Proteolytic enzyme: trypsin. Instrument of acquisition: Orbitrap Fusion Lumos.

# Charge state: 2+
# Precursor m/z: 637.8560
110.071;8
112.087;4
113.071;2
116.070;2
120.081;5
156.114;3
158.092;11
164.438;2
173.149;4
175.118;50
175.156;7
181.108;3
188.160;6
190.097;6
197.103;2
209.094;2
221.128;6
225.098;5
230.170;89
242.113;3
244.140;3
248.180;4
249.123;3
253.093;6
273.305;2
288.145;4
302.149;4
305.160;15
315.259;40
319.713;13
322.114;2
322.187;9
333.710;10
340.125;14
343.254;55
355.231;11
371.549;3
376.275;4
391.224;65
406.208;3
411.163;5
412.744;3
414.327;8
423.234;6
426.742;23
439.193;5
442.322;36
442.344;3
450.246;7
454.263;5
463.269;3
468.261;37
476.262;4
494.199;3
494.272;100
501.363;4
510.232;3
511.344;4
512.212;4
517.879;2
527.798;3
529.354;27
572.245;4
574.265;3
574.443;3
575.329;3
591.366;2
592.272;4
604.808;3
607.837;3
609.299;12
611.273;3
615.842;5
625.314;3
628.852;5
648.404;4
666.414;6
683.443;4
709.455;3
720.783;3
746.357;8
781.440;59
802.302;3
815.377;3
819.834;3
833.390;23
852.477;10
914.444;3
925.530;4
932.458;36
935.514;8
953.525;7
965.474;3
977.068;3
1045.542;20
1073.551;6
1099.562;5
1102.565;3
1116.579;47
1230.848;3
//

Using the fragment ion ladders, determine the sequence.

Precursor m/z = 637.8560, charge = 2+, neutral mass = 1273.697 Da.

y series (read from the C-terminus; start 19.018, water plus a proton):
y1 175.118: +156.100 = R
y2 322.187: +147.069 = F
y3 423.234: +101.047 = T
y4 494.272: +71.038 = A
y5 609.299: +115.027 = D
y6 746.357: +137.058 = H
y7 833.390: +87.033 = S
y8 932.458: +99.068 = V
Step from the final y ion to the whole peptide (MH+): 342.25 = L/I with the terminal +229.16

b ions read from the N-terminal end; the starting point is a proton (1.007):
b1 343.254: +342.247 = L/I with the terminal +229.16
b2 442.322: +99.068 = V
b3 529.354: +87.032 = S
b4 666.414: +137.060 = H
b5 781.440: +115.026 = D
b6 852.477: +71.037 = A
b7 953.525: +101.048 = T
Last b ion to MH+ minus water: 303.17 = possibly F + R (order not shown)

Match: [TMT6plex]-LVSHDATFR, calculated mass 1273.698 Da. The masses do not tell L from I, so that choice is not read from the ladders.

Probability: 0.99
Peak identities: 175.12 = y1 | 322.19 = y2 | 423.23 = y3 | 494.27 = y4 | 609.30 = y5 | 746.36 = y6 | 833.39 = y7 | 932.46 = y8 | 343.25 = b1 | 442.32 = b2 | 529.35 = b3 | 666.41 = b4 | 333.71 = b4^2+ | 781.44 = b5 | 391.22 = b5^2+ | 852.48 = b6 | 426.74 = b6^2+ | 953.53 = b7 | 158.09 = y1-17 | 305.16 = y2-17 | 406.21 = y3-17 | 476.26 = y4-18 | 592.27 = y5-17 | 815.38 = y7-18 | 914.44 = y8-18 | 511.34 = b3-18 | 648.40 = b4-18 | 935.51 = b7-18 | 468.26 = b7-18^2+ | 315.26 = a1 | 414.33 = a2 | 501.36 = a3 | 925.53 = a7 | 628.85 = precursor-18^2+ | 197.10 = int. SH-28 | 221.13 = int. TF-28 | 225.10 = int. SH | 249.12 = int. TF | 253.09 = int. HD | 322.11 = int. SHD-18 | 340.13 = int. SHD | 411.16 = int. SHDA | 439.19 = int. VSHD | 110.07 = H immonium | 112.09 = R-17 immonium | 120.08 = F immonium | 230.17 = whole tag